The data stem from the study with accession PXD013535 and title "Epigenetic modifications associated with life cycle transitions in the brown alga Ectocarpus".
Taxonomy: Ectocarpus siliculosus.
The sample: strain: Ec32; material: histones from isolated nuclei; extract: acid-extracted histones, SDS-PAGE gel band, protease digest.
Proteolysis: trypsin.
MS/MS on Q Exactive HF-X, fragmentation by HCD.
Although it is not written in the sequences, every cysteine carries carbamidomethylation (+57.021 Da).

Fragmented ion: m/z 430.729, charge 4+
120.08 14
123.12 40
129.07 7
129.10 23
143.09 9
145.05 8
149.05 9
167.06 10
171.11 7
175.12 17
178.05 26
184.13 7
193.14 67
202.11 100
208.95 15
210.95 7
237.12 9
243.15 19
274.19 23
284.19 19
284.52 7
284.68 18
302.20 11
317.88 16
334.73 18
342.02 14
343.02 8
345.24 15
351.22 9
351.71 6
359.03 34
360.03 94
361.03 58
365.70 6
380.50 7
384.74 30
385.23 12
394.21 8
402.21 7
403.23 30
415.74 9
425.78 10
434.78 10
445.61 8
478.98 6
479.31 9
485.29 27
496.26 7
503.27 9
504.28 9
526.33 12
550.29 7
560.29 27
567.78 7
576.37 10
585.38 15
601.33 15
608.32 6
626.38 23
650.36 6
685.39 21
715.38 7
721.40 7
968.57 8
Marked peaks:
175.12	y1
274.19	y2
403.23	y3
504.28	y4
601.33	y5
715.38	y6
550.29	y14³⁺
129.07	b2
608.32	b6
721.40	b7
503.27	b9²⁺
560.29	b10²⁺
120.08	imm. F
Call: AGPRPELHFNPTEVR
Reliability: very strong
Molecular formula: C76H118N24O22
Matched intensity: 16%
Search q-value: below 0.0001
Protein: Pyrophosphate-dependent phosphofructose kinase (Esi_0216_0030, D7FRM0)
Observed mass: 1718.887 Da
Order not shown by the fragments: P3-E6, H8-F9